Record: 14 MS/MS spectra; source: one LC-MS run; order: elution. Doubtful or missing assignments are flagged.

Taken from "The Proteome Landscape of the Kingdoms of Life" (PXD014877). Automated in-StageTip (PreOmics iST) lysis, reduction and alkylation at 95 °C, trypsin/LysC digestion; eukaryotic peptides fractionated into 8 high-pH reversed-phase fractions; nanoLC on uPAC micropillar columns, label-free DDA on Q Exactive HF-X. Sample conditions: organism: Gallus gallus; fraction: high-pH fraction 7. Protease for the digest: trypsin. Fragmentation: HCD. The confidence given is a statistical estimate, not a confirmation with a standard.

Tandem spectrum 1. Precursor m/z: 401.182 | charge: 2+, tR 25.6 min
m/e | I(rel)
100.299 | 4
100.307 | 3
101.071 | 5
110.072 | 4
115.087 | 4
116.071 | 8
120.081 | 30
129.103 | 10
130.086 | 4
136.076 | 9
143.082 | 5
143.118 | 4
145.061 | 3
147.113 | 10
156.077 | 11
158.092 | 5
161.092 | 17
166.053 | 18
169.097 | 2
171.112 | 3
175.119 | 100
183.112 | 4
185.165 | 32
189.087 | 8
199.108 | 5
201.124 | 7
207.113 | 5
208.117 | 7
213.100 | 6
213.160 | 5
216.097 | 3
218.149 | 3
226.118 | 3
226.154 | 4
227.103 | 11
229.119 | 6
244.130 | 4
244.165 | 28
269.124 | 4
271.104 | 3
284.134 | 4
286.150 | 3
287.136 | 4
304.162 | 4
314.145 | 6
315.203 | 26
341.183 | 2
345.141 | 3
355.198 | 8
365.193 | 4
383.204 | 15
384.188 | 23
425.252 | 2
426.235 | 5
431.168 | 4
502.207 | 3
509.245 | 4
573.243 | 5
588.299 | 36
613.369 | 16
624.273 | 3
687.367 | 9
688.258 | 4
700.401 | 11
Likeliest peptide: LDAAM[Oxidation]AGH (confidence 0.90)
Calculated mass: 800.3487 Da
Explained intensity: 10%
Protein's organism: Bos taurus
Neutral mass: 800.349 Da
Fragment annotation:
ion	m/z
immonium H	110.07
y1	156.08
a2	201.12
y2	213.10
b2	229.12
y3	284.13
y4	431.17
y5	502.21
y6-CH4SO	509.25
y6	573.24
y7-CH4SO	624.27
y7	688.26

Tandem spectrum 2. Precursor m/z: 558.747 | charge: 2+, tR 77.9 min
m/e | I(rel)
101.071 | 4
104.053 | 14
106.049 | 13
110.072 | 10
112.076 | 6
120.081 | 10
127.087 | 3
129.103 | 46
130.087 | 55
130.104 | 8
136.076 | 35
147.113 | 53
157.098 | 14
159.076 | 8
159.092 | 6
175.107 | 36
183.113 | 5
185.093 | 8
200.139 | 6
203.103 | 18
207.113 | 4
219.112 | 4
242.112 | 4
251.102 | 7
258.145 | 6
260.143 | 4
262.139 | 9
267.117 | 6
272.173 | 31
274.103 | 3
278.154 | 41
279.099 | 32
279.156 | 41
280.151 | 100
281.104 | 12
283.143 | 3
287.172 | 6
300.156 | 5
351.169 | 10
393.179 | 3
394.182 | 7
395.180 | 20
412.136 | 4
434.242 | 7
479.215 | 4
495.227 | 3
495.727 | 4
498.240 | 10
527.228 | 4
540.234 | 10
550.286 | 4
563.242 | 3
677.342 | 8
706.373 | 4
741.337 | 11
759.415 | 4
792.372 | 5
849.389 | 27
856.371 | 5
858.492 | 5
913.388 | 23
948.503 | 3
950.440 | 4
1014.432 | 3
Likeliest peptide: TTGDGWFGM[Oxidation]K with an M+1 precursor (confidence 0.99)
Calculated mass: 1114.4753 Da
Explained intensity: 44%
Protein's organism: Gallus gallus
Neutral mass: 1115.479 Da (M+1 peak)
Fragment annotation:
ion	m/z
immonium M	104.05
immonium F	120.08
y1-H2O	129.10
y1-NH3	130.09
y1-H2O iso1	130.10
y1	147.11
immonium W	159.09
a2	175.11
b2-H2O	185.09
b2	203.10
b3-H2O	242.11
internal TGD	274.10
y3-CH4SO	287.17
y3	351.17
y4-CH4SO	434.24
y4	498.24
y6-CH4SO	677.34
y6	741.34
y7-CH4SO	792.37
y8-CH4SO	849.39
y7	856.37
y8	913.39
y9-CH4SO	950.44
y9	1014.43

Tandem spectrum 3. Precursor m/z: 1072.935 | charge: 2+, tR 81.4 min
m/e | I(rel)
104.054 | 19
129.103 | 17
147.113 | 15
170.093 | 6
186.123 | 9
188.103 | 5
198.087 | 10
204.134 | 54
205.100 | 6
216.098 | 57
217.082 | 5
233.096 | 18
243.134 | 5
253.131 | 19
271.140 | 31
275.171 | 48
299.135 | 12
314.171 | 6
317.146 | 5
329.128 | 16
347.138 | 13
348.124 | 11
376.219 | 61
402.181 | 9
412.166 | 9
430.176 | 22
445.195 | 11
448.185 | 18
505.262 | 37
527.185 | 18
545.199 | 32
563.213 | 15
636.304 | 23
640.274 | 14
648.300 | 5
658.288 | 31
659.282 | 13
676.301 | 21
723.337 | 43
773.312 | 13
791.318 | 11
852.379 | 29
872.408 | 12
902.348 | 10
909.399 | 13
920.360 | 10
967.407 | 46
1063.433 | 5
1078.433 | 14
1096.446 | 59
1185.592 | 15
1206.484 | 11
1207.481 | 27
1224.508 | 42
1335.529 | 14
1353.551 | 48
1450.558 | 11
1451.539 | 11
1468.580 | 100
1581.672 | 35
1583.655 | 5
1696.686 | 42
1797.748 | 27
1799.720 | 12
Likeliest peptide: GGTMTDLDEQEDESMETAGK with an M+1 precursor (confidence 0.99)
Calculated mass: 2142.8569 Da
Explained intensity: 85%
Protein's organism: Gallus gallus
Neutral mass: 2143.855 Da (M+1 peak)
Fragment annotation:
ion	m/z
immonium M	104.05
y1-H2O	129.10
y1	147.11
y2-H2O	186.12
a3	188.10
b3-H2O	198.09
y2	204.13
internal TM-CO	205.10
b3	216.10
internal TD	217.08
internal TM	233.10
y3	275.17
b4-H2O	329.13
b4	347.14
internal MTD	348.12
y4	376.22
b5-H2O	430.18
internal TDLD	445.20
b5	448.19
y5	505.26
b6-H2O	545.20
b6	563.21
y6	636.30
a7	648.30
b7-H2O	658.29
b7	676.30
y7	723.34
b8-H2O	773.31
b8	791.32
y8	852.38
b9-H2O	902.35
b9	920.36
y9	967.41
parent-H2O^2	1063.43
y10-H2O	1078.43
y10	1096.45
y11-H2O	1206.48
y11-NH3	1207.48
y11	1224.51
y12-H2O	1335.53
y12	1353.55
y13-H2O	1450.56
y13-NH3	1451.54
y13	1468.58
y14	1581.67
y15	1696.69
y16	1797.75

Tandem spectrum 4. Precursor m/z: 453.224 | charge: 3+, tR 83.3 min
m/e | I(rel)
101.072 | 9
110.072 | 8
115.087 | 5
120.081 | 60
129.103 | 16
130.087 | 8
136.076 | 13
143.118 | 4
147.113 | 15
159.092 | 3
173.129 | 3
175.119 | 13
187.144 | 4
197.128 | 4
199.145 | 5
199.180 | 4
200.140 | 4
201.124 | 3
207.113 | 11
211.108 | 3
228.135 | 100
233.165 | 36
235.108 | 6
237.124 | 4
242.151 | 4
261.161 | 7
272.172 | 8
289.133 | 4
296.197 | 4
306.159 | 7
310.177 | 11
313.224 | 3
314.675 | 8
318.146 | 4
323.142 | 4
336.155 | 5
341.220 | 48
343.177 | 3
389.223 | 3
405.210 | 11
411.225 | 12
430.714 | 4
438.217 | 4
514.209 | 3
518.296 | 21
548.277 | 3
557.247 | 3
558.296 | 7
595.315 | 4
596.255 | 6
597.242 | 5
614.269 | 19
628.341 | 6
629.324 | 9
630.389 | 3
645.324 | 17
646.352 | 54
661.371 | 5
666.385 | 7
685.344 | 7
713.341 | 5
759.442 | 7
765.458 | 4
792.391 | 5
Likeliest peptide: [Carbamidomethyl]-QHFSGVSFTYK (confidence 0.40); or QH[Carbamidomethyl]FSGVSFTYK (confidence 0.35)
Same sequence; the site is what is uncertain.
Neutral mass: 1356.650 Da
Fragment annotation, taking the likeliest candidate:
ion	m/z
immonium Q	101.07
immonium H	110.07
immonium F	120.08
y1-H2O	129.10
y1-NH3	130.09
immonium Y	136.08
y1	147.11
y2	310.18
internal SFT-H2O	318.15
internal SFT	336.16
y3	411.23
b4	557.25
y4	558.30
b5-H2O	596.26
b5-NH3	597.24
b5	614.27
y5	645.32
a6	685.34
b6	713.34

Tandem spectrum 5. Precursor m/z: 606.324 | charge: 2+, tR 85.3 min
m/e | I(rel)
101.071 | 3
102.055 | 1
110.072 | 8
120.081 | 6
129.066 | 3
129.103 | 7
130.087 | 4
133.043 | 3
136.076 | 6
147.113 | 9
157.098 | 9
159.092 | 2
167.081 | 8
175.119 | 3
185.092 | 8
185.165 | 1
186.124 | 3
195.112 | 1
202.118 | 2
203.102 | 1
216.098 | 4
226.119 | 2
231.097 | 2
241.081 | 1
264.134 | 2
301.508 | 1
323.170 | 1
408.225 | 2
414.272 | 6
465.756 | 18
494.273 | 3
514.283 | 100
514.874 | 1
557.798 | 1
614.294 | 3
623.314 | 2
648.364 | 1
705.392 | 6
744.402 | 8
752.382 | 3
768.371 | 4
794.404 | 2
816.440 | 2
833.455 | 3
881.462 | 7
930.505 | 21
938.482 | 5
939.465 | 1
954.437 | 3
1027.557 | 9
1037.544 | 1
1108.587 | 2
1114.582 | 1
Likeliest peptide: PSPPQGFSPGLK (confidence 0.99)
Calculated mass: 1210.6346 Da
Explained intensity: 73%
Neutral mass: 1210.633 Da
Fragment annotation:
ion	m/z
immonium Q	101.07
immonium F	120.08
y1-H2O	129.10
y1-NH3	130.09
y1	147.11
a2	157.10
b2-H2O	167.08
b2	185.09
internal PP	195.11
internal PQ	226.12
b3-H2O	264.13
internal PPQ	323.17
y8-H2O^2	408.23
y4	414.27
y9^2	465.76
y10^2	514.28
y11^2	557.80
internal PPQGFS	614.29
y7	705.39
y8	833.46
y9	930.51
y10	1027.56
y11	1114.58

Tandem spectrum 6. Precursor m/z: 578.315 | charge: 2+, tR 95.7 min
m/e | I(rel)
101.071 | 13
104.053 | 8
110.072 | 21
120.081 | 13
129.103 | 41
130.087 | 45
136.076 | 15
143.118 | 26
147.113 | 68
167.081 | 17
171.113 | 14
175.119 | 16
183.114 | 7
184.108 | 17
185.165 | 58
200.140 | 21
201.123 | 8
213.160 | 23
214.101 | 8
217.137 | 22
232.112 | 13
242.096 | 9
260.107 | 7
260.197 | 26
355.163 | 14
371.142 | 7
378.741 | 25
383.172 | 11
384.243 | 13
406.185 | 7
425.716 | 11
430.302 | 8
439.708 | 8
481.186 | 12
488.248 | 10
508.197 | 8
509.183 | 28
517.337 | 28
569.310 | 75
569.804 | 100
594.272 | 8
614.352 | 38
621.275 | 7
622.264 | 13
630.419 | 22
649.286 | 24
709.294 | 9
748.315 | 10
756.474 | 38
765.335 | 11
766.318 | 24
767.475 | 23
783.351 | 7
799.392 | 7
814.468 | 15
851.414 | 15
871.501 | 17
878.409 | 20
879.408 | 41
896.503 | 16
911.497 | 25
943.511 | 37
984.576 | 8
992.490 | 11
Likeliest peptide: QMEHISGLIK (confidence 0.99)
Calculated mass: 1154.6118 Da
Explained intensity: 59%
Protein's organism: Gallus gallus
Neutral mass: 1154.615 Da
Fragment annotation:
ion	m/z
a1	101.07
immonium M	104.05
immonium H	110.07
y1-H2O	129.10
y1-NH3	130.09
internal GL-CO	143.12
y1	147.11
internal GL	171.11
internal IS-H2O	183.11
internal IS	201.12
a2	232.11
b2-H2O	242.10
b2	260.11
y2	260.20
b3-H2O	371.14
b7-H2O^2	383.17
y7^2	384.24
y4	430.30
b8-H2O^2	439.71
b4-H2O	508.20
b4-NH3	509.18
y5	517.34
parent-H2O^2	569.31
parent-NH3^2	569.80
b5-H2O	621.28
b5-NH3	622.26
y6	630.42
b6-NH3	709.29
b7-H2O	765.34
b7-NH3	766.32
y7	767.48
b7	783.35
b8-H2O	878.41
b8-NH3	879.41
b9-NH3	992.49

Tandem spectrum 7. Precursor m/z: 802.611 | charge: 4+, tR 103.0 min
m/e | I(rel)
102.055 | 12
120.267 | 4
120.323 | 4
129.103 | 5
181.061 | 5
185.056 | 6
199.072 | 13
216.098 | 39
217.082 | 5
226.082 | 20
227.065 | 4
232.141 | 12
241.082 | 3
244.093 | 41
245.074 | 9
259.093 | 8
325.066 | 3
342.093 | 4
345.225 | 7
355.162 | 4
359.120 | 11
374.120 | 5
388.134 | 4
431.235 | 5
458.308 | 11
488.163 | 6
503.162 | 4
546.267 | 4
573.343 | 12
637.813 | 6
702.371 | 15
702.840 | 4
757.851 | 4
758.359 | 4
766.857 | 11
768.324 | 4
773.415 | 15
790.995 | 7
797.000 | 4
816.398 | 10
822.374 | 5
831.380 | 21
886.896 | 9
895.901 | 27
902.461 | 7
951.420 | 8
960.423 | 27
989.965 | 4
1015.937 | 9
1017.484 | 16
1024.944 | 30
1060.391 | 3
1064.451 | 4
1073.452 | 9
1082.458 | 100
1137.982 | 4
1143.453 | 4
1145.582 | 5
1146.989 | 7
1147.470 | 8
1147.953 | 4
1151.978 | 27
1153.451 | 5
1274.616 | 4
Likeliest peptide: DEEEVEEEAAVPEQPQAEGPEVGGGVN[Deamidated]GAQR (confidence 0.60)
Neutral mass: 3206.415 Da
Fragment annotation:
ion	m/z
immonium E	102.06
a2	217.08
b2-H2O	227.07
b2	245.07
b3	374.12
y4	431.24
b4	503.16
y5	546.27
y9	816.40
b9	1060.39

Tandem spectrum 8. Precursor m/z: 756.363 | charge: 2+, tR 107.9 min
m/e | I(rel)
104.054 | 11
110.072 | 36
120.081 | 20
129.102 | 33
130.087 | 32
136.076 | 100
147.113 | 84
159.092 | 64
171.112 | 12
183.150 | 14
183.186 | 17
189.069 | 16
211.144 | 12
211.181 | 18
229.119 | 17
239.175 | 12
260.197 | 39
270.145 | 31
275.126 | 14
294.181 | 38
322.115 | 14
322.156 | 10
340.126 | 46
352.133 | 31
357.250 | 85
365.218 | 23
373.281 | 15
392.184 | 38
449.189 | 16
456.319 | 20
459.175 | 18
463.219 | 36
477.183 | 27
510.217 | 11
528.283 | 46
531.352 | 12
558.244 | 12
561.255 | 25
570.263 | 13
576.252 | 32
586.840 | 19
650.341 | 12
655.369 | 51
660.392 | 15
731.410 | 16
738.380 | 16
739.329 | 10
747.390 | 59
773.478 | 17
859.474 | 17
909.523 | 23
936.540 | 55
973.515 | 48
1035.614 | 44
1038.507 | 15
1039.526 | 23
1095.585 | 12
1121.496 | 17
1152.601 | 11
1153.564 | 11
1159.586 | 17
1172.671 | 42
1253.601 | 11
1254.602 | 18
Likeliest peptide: MGYWNQQM[Oxidation]VPIK with an M+1 precursor (confidence 0.99)
Calculated mass: 1509.7108 Da
Explained intensity: 35%
Protein's organism: Gallus gallus
Neutral mass: 1510.711 Da (M+1 peak)
Fragment annotation:
ion	m/z
immonium M	104.05
y1-H2O	129.10
y1-NH3	130.09
immonium Y	136.08
y1	147.11
immonium W	159.09
b2	189.07
y2	260.20
b3	352.13
y3	357.25
y4	456.32
y6	731.41
y7	859.47
y8	973.52
y9	1159.59

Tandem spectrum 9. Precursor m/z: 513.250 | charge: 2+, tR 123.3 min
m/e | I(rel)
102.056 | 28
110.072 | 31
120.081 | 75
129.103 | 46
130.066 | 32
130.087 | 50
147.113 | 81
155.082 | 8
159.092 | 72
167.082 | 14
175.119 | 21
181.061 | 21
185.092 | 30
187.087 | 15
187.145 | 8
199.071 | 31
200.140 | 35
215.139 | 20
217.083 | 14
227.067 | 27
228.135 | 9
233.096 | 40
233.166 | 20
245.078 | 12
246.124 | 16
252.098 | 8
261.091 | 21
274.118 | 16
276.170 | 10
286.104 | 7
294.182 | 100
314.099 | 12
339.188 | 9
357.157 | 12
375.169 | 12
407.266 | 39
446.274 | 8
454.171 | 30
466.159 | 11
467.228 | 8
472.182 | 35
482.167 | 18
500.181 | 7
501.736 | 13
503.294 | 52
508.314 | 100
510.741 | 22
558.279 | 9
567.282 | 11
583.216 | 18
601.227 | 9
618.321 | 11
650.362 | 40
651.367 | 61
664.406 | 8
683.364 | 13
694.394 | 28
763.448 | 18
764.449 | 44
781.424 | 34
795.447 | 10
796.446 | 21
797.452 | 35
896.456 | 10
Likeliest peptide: EDSWTLFK (confidence 0.99)
Calculated mass: 1024.4866 Da
Explained intensity: 50%
Neutral mass: 1024.485 Da
Fragment annotation:
ion	m/z
a1	102.06
immonium F	120.08
y1-H2O	129.10
y1-NH3	130.09
y1	147.11
immonium W	159.09
internal TL-CO	187.15
internal TL	215.14
a2	217.08
b2-H2O	227.07
b2	245.08
internal SW-CO	246.12
internal SW	274.12
y2-H2O	276.17
y2	294.18
b3-H2O	314.10
y5-NH3^2	339.19
internal SWT-H2O	357.16
internal SWT	375.17
y3	407.27
b4-H2O	500.18
y4	508.31
b5-H2O	601.23
y5	694.39
y6	781.42
y7	896.46

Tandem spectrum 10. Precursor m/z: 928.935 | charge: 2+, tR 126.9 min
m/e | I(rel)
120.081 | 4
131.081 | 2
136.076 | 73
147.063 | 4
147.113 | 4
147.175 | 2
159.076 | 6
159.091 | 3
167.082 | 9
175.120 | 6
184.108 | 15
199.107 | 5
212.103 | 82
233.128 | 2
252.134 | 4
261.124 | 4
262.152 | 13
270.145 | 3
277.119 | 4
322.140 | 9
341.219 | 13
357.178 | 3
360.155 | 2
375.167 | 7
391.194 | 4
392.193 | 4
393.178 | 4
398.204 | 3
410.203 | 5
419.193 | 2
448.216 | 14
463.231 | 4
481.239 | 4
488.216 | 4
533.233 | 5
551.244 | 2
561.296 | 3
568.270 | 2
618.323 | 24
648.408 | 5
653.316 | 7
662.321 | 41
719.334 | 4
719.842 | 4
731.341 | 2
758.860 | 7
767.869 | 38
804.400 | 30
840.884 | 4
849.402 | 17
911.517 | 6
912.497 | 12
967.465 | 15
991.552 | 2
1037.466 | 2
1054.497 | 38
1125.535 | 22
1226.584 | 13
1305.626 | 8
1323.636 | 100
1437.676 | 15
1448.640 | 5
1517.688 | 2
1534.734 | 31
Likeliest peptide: SAYPNPTASYWGLGESR with an M+1 precursor (confidence 0.99)
Calculated mass: 1854.8537 Da
Explained intensity: 88%
Protein's organism: Gallus gallus
Neutral mass: 1855.855 Da (M+1 peak)
Fragment annotation:
ion	m/z
a2	131.08
immonium Y	136.08
b2	159.08
immonium W	159.09
y1	175.12
internal PN-CO	184.11
internal PT	199.11
internal PN	212.10
internal YP-CO	233.13
internal PTA-H2O	252.13
internal YP	261.12
y2	262.15
internal PTA	270.15
b3	322.14
internal PTAS	357.18
internal YPN	375.17
y3	391.19
internal PNPT	410.20
b4	419.19
y4	448.22
internal PNPTA	481.24
b5	533.23
y5	561.30
internal PNPTAS	568.27
y6	618.32
y12-H2O^2	653.32
y12^2	662.32
b7	731.34
y14-H2O^2	758.86
y14^2	767.87
y7	804.40
y15-NH3^2	840.88
y15^2	849.40
y8	967.47
y9-NH3	1037.47
y9	1054.50
y10	1125.54
y11	1226.58
y12-H2O	1305.63
y12	1323.64
y13	1437.68
b14-NH3	1448.64
y14	1534.73

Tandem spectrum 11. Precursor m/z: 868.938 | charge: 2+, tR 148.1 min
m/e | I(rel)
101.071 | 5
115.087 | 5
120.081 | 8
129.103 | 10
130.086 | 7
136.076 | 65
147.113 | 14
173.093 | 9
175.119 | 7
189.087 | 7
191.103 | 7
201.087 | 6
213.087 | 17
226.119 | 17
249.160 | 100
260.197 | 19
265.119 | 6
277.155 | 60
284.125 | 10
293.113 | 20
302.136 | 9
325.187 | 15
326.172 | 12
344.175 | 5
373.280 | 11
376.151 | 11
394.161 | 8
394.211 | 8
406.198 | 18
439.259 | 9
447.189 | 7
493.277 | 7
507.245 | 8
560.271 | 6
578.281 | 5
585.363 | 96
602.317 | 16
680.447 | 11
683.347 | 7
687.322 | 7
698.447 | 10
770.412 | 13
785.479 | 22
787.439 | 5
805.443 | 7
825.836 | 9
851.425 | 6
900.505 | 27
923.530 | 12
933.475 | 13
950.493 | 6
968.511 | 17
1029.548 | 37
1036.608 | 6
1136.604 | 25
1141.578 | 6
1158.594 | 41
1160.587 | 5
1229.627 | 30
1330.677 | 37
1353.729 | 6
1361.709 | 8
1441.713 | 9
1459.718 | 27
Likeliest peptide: LYETAEEDSLPDILK with an M+1 precursor (confidence 0.99)
Calculated mass: 1734.8564 Da
Explained intensity: 73%
Protein's organism: Gallus gallus
Neutral mass: 1735.861 Da (M+1 peak)
Fragment annotation:
ion	m/z
y1-H2O	129.10
y1-NH3	130.09
immonium Y	136.08
y1	147.11
internal TA	173.09
internal AE	201.09
internal PD	213.09
a2	249.16
y2	260.20
internal YE-CO	265.12
b2	277.16
internal ETA-H2O	284.13
internal YE	293.11
internal ETA	302.14
internal LPD	326.17
y3	373.28
internal YET-H2O	376.15
internal YET	394.16
b3	406.20
internal LPDI	439.26
b4	507.25
b5-H2O	560.27
b5	578.28
y5	585.36
y6	698.45
y7	785.48
y8	900.51
y9	1029.55
y10	1158.59
y11	1229.63
y12	1330.68
y13-H2O	1441.71
y13	1459.72

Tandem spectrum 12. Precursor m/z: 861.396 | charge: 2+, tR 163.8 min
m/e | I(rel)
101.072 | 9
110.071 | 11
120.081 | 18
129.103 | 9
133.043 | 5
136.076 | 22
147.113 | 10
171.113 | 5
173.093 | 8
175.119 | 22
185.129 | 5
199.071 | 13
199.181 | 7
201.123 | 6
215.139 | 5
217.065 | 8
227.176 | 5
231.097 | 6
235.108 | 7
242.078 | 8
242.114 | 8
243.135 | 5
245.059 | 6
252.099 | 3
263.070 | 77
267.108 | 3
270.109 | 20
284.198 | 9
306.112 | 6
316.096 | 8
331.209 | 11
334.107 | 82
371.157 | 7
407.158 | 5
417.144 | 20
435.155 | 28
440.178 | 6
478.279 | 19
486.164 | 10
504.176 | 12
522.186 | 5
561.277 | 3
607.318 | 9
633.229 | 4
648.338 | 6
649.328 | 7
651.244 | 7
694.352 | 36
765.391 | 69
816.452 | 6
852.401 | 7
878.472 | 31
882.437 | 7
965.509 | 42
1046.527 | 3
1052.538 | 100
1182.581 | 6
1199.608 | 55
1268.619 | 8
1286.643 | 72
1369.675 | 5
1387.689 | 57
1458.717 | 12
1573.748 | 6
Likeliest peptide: M[Oxidation]DATSFSSIASEFGVR with an M+1 precursor (confidence 0.99)
Calculated mass: 1719.7774 Da
Explained intensity: 82%
Protein's organism: Gallus gallus
Neutral mass: 1720.777 Da (M+1 peak)
Fragment annotation:
ion	m/z
immonium F	120.08
internal AT	173.09
y1	175.12
internal IA	185.13
b2-CH4SO	199.07
internal SI	201.12
internal SF	235.11
b2-H2O	245.06
b2	263.07
b3-CH4SO	270.11
a3	306.11
b3-H2O	316.10
y3	331.21
b3	334.11
b4-CH4SO	371.16
a4	407.16
b4-H2O	417.14
b4	435.16
y4	478.28
b5-H2O	504.18
b5	522.19
y5	607.32
b6-H2O	651.24
y6	694.35
y7	765.39
y8	878.47
y9	965.51
y10	1052.54
y11-NH3	1182.58
y11	1199.61
y12-H2O	1268.62
y12	1286.64
y13-H2O	1369.68
y13	1387.69
y14	1458.72
y15	1573.75

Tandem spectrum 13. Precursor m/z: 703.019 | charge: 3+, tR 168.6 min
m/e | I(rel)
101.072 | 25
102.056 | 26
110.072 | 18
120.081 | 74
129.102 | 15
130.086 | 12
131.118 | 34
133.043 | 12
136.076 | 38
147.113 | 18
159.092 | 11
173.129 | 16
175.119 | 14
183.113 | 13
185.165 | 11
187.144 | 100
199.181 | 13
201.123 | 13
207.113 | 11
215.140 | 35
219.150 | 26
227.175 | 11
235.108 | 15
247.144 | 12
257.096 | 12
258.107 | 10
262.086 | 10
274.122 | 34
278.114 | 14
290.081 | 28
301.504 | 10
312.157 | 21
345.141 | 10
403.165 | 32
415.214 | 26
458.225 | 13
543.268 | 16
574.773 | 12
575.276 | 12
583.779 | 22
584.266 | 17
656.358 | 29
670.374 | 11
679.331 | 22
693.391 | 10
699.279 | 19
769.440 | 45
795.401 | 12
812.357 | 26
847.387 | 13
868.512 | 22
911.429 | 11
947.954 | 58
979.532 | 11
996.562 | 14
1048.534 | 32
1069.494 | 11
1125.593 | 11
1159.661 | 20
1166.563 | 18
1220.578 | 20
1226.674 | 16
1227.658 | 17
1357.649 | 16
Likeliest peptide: IC[Carbamidomethyl]ELSFETEQVLLQHMK with an M+2 precursor (confidence 0.99)
Calculated mass: 2104.0333 Da
Explained intensity: 36%
Protein's organism: Gallus gallus
Neutral mass: 2106.035 Da (M+2 peak)
Fragment annotation:
ion	m/z
immonium Q	101.07
immonium E	102.06
immonium H	110.07
immonium F	120.08
y1-H2O	129.10
y1-NH3	130.09
immonium C(cam)	133.04
y1	147.11
b2	274.12
b3	403.17
y3	415.21
internal TEQV	458.23
y4	543.27
y5	656.36
y6	769.44
y13^2	795.40
y7	868.51
y8-NH3	979.53
y8	996.56
y9	1125.59
y10	1226.67

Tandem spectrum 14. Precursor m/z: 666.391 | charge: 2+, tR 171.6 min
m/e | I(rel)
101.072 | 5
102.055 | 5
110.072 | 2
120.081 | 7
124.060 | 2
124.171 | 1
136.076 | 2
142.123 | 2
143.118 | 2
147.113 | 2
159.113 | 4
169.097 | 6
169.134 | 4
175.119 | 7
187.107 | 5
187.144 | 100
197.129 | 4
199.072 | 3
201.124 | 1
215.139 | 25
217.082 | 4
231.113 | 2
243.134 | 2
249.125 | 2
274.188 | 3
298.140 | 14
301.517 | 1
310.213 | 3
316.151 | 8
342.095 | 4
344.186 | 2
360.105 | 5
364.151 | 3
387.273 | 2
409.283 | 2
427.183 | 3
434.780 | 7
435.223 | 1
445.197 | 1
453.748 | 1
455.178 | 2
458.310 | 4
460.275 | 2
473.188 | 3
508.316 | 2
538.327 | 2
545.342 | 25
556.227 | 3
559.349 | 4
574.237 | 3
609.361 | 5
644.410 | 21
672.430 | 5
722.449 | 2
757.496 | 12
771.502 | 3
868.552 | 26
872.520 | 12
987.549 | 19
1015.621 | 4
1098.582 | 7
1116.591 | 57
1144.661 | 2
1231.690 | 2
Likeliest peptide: VSEFPVIVEALK with an M+1 precursor (confidence 0.90)
Calculated mass: 1329.7544 Da
Explained intensity: 25%
Protein's organism: Gallus gallus
Neutral mass: 1330.767 Da (M+1 peak)
Fragment annotation:
ion	m/z
immonium E	102.06
immonium F	120.08
y1	147.11
a2	159.11
b2-H2O	169.10
b2	187.11
b3-H2O	298.14
internal PVI	310.21
b3	316.15
internal SEF	364.15
internal PVIV	409.28
y8^2	434.78
y4	460.28
y9^2	508.32
internal PVIVE	538.33
y5	559.35
internal PVIVEA	609.36
y6	672.43
y7	771.50
y8	868.55
y9	1015.62
y10	1144.66
y11	1231.69